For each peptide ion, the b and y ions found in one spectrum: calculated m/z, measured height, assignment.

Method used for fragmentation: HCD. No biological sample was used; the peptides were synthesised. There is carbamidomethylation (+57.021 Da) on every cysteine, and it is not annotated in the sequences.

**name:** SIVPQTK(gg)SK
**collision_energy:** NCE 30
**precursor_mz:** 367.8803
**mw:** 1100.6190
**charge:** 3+
- 802.442(17.0%) y6
- 705.389(34.0%) y5
- 577.330(49.0%) y4
- 476.283(22.0%) y3
- 451.259(7.0%) y7^2
- 401.725(100.0%) y6^2
- 300.192(9.0%) b3
- 234.145(19.0%) y2
- 201.123(82.0%) b2
- 147.113(30.0%) y1
$$$$

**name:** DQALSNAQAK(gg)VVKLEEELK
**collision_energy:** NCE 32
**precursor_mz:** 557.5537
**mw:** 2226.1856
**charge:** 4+
- 1399.816(5.0%) y11
- 1086.641(22.0%) y9
- 987.572(27.0%) y8
- 900.497(86.0%) y15^2
- 888.504(21.0%) y7
- 856.981(31.0%) y14^2
- 799.959(49.0%) y13^2
- 764.441(38.0%) y12^2
- 760.409(28.0%) y6
- 700.411(90.0%) y11^2
- 664.893(26.0%) y10^2
- 647.325(24.0%) y5
- 638.362(11.0%) y16^3
- 600.667(12.0%) y15^3
- 543.824(13.0%) y9^2
- 533.642(7.0%) y13^3
- 518.282(10.0%) y4
- 515.246(6.0%) b5
- 494.290(6.0%) y8^2
- 467.277(6.0%) y11^3
- 444.755(10.0%) y7^2
- 443.598(3.0%) y10^3
- 428.214(9.0%) b4
- 389.239(10.0%) y3
- 315.130(37.0%) b3
- 260.197(32.0%) y2
- 244.093(100.0%) b2
- 147.113(33.0%) y1
$$$$

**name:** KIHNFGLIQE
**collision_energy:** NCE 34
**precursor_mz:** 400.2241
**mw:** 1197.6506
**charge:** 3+
- 923.546(4.0%) b8
- 810.462(75.0%) b7
- 697.378(34.0%) b6
- 640.357(4.0%) b5
- 493.288(4.0%) b4
- 462.277(8.0%) b8^2
- 405.735(98.0%) b7^2
- 379.245(9.0%) b3
- 349.193(53.0%) b6^2
- 320.682(3.0%) b5^2
- 276.119(3.0%) y2
- 247.148(1.0%) b4^2
- 242.186(2.0%) b2
- 148.060(100.0%) y1
$$$$

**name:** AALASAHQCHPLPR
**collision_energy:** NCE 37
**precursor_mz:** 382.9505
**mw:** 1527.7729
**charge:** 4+
- 1044.516(4.0%) y8
- 907.457(29.0%) y7
- 779.398(33.0%) y6
- 637.315(6.0%) y11^2
- 619.367(20.0%) y5
- 601.796(6.0%) y10^2
- 558.280(5.0%) y9^2
- 522.761(24.0%) y8^2
- 482.309(100.0%) y4
- 454.232(3.0%) y7^2
- 425.212(2.0%) y11^3
- 401.533(3.0%) y10^3
- 390.203(1.0%) y6^2
- 385.256(14.0%) y3
- 372.522(2.0%) y9^3
- 348.843(6.0%) y8^3
- 310.187(3.0%) y5^2
- 272.172(52.0%) y2
- 241.658(10.0%) y4^2
- 175.119(18.0%) y1
- 143.081(19.0%) b2
$$$$

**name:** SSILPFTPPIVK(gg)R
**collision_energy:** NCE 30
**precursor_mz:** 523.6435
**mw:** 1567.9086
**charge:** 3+
- 1168.684(2.0%) y9
- 1071.631(5.0%) y8
- 924.562(14.0%) y7
- 823.515(54.0%) y6
- 746.408(2.0%) b7
- 726.462(44.0%) y5
- 645.361(3.0%) b6
- 641.388(8.0%) y10^2
- 629.409(6.0%) y4
- 584.846(19.0%) y9^2
- 516.325(9.0%) y3
- 498.292(2.0%) b5
- 462.785(6.0%) y7^2
- 417.257(3.0%) y2
- 412.261(100.0%) y6^2
- 401.239(7.0%) b4
- 363.735(13.0%) y5^2
- 288.155(18.0%) b3
- 175.119(2.0%) y1
- 175.071(7.0%) b2
$$$$

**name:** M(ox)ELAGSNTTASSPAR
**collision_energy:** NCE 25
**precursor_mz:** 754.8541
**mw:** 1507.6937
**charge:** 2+
- 1361.666(3.0%) y14
- 1232.623(30.0%) y13
- 1166.499(4.0%) b12
- 1119.539(93.0%) y12
- 1079.467(3.0%) b11
- 1048.502(100.0%) y11
- 991.480(23.0%) y10
- 921.398(2.0%) b9
- 904.448(18.0%) y9
- 820.351(3.0%) b8
- 790.405(13.0%) y8
- 719.303(4.0%) b7
- 689.358(15.0%) y7
- 616.815(16.0%) y13^2
- 605.260(3.0%) b6
- 588.310(13.0%) y6
- 560.273(2.0%) y12^2
- 518.228(6.0%) b5
- 517.273(14.0%) y5
- 461.206(29.0%) b4
- 430.241(15.0%) y4
- 390.169(71.0%) b3
- 343.209(17.0%) y3
- 277.085(54.0%) b2
- 246.156(1.0%) y2
- 175.119(3.0%) y1
$$$$